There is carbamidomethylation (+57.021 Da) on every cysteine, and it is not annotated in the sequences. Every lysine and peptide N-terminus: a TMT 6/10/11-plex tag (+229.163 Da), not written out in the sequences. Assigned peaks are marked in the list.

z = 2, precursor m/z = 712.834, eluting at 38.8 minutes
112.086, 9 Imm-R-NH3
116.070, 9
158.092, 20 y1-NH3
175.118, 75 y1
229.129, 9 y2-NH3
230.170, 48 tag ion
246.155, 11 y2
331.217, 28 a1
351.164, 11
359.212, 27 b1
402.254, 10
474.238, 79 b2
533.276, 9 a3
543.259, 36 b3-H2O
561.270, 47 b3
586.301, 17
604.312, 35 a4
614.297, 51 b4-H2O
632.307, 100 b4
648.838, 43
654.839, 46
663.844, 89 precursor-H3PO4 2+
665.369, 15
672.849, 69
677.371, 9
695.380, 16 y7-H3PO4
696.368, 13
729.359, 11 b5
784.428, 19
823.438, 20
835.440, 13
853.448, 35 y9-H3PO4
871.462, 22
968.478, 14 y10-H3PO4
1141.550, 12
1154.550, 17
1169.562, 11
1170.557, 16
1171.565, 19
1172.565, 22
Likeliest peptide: EDSAPPS(+79.97)SVAR
How sure: weak, 55%
Other candidates: EDSAPPSS(+79.97)VAR [weak, 40%]
These differ only in where the modification sits.
Protein's organism: Homo sapiens

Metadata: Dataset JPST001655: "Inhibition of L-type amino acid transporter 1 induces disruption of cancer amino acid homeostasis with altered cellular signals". The sample originates from Homo sapiens. Phosphoproteomics of three human biliary tract cancer cell lines treated briefly with the LAT1 inhibitor JPH203 versus untreated controls. Cells were treated for 15 or 30 minutes to find immediate phosphorylation signaling changes. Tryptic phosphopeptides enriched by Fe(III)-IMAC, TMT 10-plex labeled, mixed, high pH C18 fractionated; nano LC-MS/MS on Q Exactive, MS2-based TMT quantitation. Experimental condition: material: biliary tract cancer cells; strain: KKU-100; time: 15 min; extract: Fe(III)-IMAC phosphopeptide enrichment. Protease for the digest: trypsin. What were the spectra measured on? Q Exactive.